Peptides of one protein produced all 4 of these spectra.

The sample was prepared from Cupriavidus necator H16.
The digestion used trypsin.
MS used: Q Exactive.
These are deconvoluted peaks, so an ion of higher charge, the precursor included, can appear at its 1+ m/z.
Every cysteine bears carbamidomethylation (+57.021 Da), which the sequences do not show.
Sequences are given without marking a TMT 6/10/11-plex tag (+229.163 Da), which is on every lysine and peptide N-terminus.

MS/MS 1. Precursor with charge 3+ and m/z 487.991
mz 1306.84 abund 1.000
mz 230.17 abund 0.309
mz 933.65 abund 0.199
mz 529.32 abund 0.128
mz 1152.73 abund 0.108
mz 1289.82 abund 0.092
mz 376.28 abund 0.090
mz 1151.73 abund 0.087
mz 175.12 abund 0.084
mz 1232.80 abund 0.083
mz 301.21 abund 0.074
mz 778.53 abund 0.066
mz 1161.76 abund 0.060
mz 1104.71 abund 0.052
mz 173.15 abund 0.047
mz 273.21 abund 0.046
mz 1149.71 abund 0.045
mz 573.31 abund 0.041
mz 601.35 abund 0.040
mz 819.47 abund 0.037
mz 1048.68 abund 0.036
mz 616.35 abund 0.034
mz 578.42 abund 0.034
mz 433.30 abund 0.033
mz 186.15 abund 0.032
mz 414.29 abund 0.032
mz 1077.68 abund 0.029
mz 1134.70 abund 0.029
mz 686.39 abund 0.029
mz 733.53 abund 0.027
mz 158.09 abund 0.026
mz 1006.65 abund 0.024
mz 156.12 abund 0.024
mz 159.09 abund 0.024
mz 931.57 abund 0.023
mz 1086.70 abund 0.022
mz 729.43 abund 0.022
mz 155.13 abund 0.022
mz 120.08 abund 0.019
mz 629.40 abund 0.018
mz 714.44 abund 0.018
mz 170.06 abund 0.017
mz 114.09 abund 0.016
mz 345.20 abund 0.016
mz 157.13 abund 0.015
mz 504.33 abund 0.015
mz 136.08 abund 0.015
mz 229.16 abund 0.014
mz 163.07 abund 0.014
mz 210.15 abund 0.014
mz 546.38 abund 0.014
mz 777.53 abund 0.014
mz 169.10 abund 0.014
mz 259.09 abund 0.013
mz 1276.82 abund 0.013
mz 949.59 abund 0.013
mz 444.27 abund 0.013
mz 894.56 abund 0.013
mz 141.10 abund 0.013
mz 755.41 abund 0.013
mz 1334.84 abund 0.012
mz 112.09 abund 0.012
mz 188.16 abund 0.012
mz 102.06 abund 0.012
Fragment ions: tag ion (230.17), a1 (273.21), b1 (301.21), y1 (376.28), b2 (414.29), b3 (529.32), b4 (616.35), b5 (729.43), y2 (733.53), y4 (933.65), y5 (1048.68), b6 (1086.70), y6 (1161.76)
First choice: ALDSIKK
Confidence in the match: 99%

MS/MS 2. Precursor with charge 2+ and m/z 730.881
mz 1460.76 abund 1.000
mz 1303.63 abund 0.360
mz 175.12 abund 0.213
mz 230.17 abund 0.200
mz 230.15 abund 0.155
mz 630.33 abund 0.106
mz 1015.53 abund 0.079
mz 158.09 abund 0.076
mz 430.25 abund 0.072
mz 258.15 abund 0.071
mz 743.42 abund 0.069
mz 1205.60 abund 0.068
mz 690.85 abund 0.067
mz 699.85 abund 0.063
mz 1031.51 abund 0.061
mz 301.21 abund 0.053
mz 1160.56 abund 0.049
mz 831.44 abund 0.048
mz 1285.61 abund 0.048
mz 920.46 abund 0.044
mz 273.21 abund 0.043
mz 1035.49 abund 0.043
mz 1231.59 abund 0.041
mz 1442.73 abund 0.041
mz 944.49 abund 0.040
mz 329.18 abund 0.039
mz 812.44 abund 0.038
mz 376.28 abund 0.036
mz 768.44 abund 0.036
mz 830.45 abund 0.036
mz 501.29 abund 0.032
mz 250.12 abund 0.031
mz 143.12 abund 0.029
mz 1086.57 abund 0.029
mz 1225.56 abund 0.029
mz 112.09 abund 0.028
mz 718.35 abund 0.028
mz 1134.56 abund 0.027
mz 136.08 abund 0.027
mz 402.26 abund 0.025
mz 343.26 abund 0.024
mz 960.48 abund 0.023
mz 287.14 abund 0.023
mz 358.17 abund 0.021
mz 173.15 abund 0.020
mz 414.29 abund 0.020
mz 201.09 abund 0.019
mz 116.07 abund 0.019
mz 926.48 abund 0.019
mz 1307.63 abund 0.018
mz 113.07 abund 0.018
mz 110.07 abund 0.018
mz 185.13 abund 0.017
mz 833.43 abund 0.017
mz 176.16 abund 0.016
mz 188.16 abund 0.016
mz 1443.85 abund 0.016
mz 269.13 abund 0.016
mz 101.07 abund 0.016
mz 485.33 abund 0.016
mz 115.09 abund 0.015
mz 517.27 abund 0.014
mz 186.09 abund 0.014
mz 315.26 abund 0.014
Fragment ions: R-NH3 immonium (112.09), y1-NH3 (158.09), y1 (175.12), tag ion (230.17), a1 (273.21), y2-NH3 (287.14), b1 (301.21), y3-NH3 (358.17), a2 (402.26), b2 (430.25), b3 (501.29), y5 (517.27), b4 (630.33), y7 (718.35), b5 (743.42), b6-H2O (812.44), b6 (830.45), y8 (831.44), b7-H2O (926.48), b7 (944.49), y9 (960.48), b8 (1015.53), y10 (1031.51), b9 (1086.57), y11 (1160.56), p (1460.76)
First choice: AEAELSNAAAER
Confidence in the match: 99%

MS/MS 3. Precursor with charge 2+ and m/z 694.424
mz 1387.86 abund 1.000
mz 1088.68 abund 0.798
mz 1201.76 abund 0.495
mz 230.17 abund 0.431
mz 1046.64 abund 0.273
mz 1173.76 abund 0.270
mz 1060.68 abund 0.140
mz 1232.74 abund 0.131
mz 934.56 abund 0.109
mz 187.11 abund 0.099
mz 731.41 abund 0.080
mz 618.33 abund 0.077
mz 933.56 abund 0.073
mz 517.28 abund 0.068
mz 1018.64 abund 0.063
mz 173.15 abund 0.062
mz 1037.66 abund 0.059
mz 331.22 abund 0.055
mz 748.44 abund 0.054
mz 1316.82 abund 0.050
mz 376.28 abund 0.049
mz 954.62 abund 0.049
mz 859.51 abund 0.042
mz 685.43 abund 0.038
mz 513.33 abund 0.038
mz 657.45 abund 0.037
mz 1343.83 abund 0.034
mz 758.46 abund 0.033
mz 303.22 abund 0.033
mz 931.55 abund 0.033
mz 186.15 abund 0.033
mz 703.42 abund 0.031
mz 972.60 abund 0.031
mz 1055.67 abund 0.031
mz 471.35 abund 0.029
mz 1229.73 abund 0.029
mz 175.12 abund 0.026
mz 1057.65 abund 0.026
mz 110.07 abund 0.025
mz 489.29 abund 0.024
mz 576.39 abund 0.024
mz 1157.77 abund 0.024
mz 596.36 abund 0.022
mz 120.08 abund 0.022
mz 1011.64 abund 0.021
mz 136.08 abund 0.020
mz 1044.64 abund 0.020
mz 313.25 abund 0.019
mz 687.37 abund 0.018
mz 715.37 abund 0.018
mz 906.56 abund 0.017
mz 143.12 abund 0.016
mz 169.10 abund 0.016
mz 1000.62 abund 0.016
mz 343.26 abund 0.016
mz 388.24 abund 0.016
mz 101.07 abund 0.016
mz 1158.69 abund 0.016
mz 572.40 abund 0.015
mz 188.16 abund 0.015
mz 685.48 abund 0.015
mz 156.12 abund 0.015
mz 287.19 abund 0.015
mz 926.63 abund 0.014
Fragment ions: y2-H2O (169.10), y2 (187.11), tag ion (230.17), a1 (303.22), b1 (331.22), b2 (388.24), a3 (489.29), b3 (517.28), int TIK (572.40), b4 (618.33), y4 (657.45), p-H2O^2 (685.43), int TIKI (685.48), a5 (703.42), b5 (731.41), y7 (1000.62), y8 (1057.65), a6 (1060.68), b6 (1088.68), a7 (1173.76), b7 (1201.76), p (1387.86)
First choice: TGETIKIPA
Confidence in the match: 90%

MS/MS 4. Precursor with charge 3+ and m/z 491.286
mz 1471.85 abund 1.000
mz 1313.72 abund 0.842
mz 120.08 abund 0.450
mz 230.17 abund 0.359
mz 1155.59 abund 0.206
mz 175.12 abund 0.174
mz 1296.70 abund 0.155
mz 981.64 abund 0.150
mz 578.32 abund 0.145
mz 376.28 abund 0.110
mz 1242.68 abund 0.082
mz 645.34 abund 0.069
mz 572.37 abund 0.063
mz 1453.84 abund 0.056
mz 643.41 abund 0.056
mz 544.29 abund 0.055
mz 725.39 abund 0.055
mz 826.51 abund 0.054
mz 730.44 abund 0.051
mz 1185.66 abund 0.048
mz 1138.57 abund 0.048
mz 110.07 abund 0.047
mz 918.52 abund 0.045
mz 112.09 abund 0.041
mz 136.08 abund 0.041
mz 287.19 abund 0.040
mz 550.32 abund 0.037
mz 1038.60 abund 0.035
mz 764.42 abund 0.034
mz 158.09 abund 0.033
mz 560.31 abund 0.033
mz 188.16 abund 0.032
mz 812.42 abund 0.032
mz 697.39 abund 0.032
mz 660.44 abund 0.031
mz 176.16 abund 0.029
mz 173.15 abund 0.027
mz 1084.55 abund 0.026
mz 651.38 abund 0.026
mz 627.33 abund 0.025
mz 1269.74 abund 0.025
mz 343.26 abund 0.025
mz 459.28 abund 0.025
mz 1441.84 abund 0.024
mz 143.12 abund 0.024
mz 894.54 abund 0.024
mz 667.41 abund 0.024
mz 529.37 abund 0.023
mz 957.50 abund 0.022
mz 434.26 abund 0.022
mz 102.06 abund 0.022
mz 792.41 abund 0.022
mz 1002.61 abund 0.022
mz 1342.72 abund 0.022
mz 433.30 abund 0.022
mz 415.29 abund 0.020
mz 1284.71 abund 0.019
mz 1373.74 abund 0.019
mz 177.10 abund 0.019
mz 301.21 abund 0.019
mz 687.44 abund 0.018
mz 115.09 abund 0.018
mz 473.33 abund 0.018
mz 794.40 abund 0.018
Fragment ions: R-NH3 immonium (112.09), F immonium (120.08), y1-NH3 (158.09), y1 (175.12), tag ion (230.17), b1 (287.19), b2 (434.26), a4 (550.32), b4-H2O (560.31), y3-NH3 (572.37), b4 (578.32), y4-NH3 (643.41), y4 (660.44), a5 (697.39), b5 (725.39), y5-NH3 (730.44), b6-H2O (794.40), b6 (812.42), y6 (894.54), y8 (1038.60), y9 (1185.66), p (1471.85)
First choice: GFGSFSAGKR
Confidence in the match: 99%

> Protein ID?
DNA-binding protein HU family (hupB3, Q0K1U9).

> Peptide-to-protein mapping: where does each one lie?
AEAELSNAAAER (12-23), ALDSIKK (28-34), GFGSFSAGKR (46-55), TGETIKIPA (65-73).

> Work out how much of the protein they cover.
They account for 38 of the protein's 93 residues (41%).